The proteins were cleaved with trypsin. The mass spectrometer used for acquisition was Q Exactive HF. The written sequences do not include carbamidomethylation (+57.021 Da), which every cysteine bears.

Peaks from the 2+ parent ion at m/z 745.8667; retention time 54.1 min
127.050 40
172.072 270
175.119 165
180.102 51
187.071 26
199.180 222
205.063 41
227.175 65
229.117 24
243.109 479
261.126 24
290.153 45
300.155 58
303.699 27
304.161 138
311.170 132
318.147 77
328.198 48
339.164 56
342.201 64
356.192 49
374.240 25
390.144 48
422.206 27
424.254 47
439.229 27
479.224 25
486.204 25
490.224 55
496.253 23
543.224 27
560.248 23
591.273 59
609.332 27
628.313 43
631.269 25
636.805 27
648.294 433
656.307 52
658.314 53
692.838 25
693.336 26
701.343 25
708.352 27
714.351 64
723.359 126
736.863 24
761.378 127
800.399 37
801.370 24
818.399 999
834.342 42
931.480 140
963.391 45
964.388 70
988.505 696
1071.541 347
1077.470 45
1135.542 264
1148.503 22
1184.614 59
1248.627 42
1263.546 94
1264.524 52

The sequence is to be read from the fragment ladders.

A precursor at m/z 745.8667 with charge 2+ means a neutral mass of 1489.719 Da.

From a start of water plus a proton (19.018), the y ions read from the C-terminal end:
y1 175.119: +156.101 = R
y2 304.161: +129.042 = E
y ion 490.224: +186.063 = perhaps W, or A + D, or E + G (order unknown)
y ion 591.273: +101.049 = T
y ion 648.294: +57.021 = G
y ion 761.378: +113.084 = L/I
y ion 818.399: +57.021 = G
y ion 931.480: +113.081 = L/I
y ion 988.505: +57.025 = G
y ion 1135.542: +147.037 = M(+15.99)
y ion 1248.627: +113.085 = L/I
The whole peptide (MH+) lies 242.10 above the last y ion, matching perhaps N + Q (order unknown)

b ladder, starting at 1.007 for a proton, read from the N-terminus:
b2 172.072: +171.065 = perhaps G + N (order unknown)
b3 243.109: +71.037 = A
b4 356.192: +113.083 = L/I
b6 560.248: +204.056 = perhaps G + M(+15.99) (order unknown)

Together the steps give <gap 171.065>ALM(ox)GLGLGT<gap 186.063>ER, with each open stretch written as its mass. L = Leu or Ile.

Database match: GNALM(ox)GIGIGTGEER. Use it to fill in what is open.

- GN: calculated 171.064, observed 171.065
- GE: calculated 186.064, observed 186.063
Whole peptide: calculated 1489.719 Da, measured 1489.719.

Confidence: very high
Fragment matches: 175.119 (y1) | 304.161 (y2) | 490.224 (y4) | 591.273 (y5) | 648.294 (y6) | 761.378 (y7) | 818.399 (y8) | 931.480 (y9) | 988.505 (y10) | 1135.542 (y11) | 1248.627 (y12) | 172.072 (b2) | 243.109 (b3) | 356.192 (b4) | 560.248 (b6) | 631.269 (y6-NH3) | 801.370 (y8-NH3) | 1071.541 (y11-CH4SO) | 708.352 (y14-H2O²⁺) | 339.164 (b4-NH3) | 439.229 (b5-CH4SO) | 486.204 (b5-NH3) | 496.253 (b6-CH4SO) | 543.224 (b6-NH3) | 609.332 (b7-CH4SO) | 656.307 (b7-NH3) | 328.198 (a4) | 736.863 (precursor-H2O²⁺) | 187.071 (int GE) | 205.063 (int M(ox)G) | 261.126 (int LM(ox)) | 318.147 (int LM(ox)G)
Further peaks fit a co-eluting peptide: LIDALEDDDDVQK/2 at m/z 744.86, with 227.175 (b2) | 342.201 (b3) | 374.240 (y3) | 834.342 (y7) | 963.391 (y8)